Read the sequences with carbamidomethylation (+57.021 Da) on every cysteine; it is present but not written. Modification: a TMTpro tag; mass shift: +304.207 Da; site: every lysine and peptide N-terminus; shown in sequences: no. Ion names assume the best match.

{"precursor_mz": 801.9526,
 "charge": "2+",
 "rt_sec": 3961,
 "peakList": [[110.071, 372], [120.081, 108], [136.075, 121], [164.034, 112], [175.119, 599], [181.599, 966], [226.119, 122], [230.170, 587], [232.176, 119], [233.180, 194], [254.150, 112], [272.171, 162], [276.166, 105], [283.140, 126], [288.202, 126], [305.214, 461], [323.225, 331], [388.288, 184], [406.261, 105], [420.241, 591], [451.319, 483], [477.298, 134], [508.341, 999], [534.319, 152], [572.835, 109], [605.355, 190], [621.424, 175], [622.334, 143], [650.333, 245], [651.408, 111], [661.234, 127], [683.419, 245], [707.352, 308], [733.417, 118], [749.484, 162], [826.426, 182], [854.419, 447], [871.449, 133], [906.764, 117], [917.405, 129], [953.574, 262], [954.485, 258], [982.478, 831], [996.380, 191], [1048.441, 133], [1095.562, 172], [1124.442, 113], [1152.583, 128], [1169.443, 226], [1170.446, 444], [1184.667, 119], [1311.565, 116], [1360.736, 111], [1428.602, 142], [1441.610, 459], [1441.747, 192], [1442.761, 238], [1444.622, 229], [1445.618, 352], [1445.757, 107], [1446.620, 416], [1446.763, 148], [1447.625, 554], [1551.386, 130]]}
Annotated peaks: {"508.341": "y2", "982.478": "b6", "420.241": "b1", "451.319": "y1", "305.214": "intact tag", "854.419": "b5", "707.352": "b4", "953.574": "y6", "954.485": "a6", "650.333": "b3", "826.426": "a5", "621.424": "y3", "1095.562": "b7", "749.484": "y4", "622.334": "a3", "1152.583": "b8", "120.081": "F immonium"}
Peptide call: DTEGFQIGK 0.99
PTMs: only the fixed ones; Molecular formula: C59[13C]14H117N13[15N]4O22; Error: -0.2 ppm; Share of listed intensity explained: 36%; Residues whose order the peaks leave open: T2-E3

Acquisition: Sample: Mus musculus. Experimental condition: material: liver; mixed channels: liver from 8 mouse strains (129S1/SvImJ, A/J, C57BL/6J, CAST/EiJ, NOD/ShiLtJ, NZO/HlLtJ, PWK/PhJ, WSB/EiJ). Protein cleavage by trypsin. Fragment spectra were generated by HCD and measured on Orbitrap Eclipse.